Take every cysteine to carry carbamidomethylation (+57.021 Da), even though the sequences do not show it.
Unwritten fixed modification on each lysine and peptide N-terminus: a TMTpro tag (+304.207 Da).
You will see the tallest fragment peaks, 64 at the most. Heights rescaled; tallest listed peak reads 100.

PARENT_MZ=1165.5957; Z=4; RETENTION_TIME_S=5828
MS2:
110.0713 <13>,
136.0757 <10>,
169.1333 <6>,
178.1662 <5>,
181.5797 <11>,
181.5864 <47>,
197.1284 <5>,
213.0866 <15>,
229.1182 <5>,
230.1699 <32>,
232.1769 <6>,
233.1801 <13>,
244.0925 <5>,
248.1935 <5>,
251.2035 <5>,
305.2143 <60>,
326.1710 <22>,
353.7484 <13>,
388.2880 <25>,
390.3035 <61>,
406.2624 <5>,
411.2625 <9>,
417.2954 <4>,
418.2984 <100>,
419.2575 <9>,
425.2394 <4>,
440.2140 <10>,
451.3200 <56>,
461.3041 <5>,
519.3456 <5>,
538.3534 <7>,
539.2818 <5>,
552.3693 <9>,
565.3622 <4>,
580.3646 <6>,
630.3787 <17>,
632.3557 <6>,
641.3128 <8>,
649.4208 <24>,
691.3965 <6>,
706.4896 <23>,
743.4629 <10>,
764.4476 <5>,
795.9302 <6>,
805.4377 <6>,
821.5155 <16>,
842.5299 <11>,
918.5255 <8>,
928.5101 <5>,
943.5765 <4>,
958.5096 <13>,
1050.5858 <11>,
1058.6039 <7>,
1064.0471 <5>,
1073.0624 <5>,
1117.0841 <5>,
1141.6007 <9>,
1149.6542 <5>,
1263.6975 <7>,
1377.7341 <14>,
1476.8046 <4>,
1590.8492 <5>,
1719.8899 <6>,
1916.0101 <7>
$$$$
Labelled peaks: 451.3200 [y1], 706.4896 [y3], 353.7484 [y3 2+], 821.5155 [y4], 411.2625 [y4 2+], 1050.5858 [y6], 1149.6542 [y7], 1263.6975 [y8], 632.3557 [y8 2+], 1377.7341 [y9], 1476.8046 [y10], 1590.8492 [y11], 795.9302 [y11 2+], 1719.8899 [y12], 1916.0101 [y14], 958.5096 [y14 2+], 1073.0624 [y16 2+], 418.2984 [b1], 630.3787 [b3], 743.4629 [b4], 842.5299 [b5], 943.5765 [b6], 1058.6039 [b7], 918.5255 [y5-H2O], 390.3035 [a1], 169.1333 [internal-PV-CO], 197.1284 [internal-PV], 213.0866 [internal-PD], 229.1182 [internal-DL], 244.0925 [internal-EN], 326.1710 [internal-PDL], 425.2394 [internal-PDLV], 440.2140 [internal-PVEN], 539.2818 [internal-PVENV], 641.3128 [internal-PDLVTD], 805.4377 [internal-ENEK], 305.2143 [tag ion]
Sequence: IPDLVTDENEKT(ph)NVEETQPVENVNNVNDDVRK - more likely than not / IPDLVTDENEKTNVEET(ph)QPVENVNNVNDDVRK - less likely
Localization is not certain.
Protein match: ELM2 domain-containing protein (PF3D7_0108500, Q8I257)
Organism: Plasmodium falciparum

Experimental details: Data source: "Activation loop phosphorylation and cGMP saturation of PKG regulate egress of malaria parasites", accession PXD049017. Species of origin: Plasmodium falciparum 3D7. The digestion used trypsin. The peptide ions were fragmented by HCD; the mass spectrometer was Orbitrap Eclipse.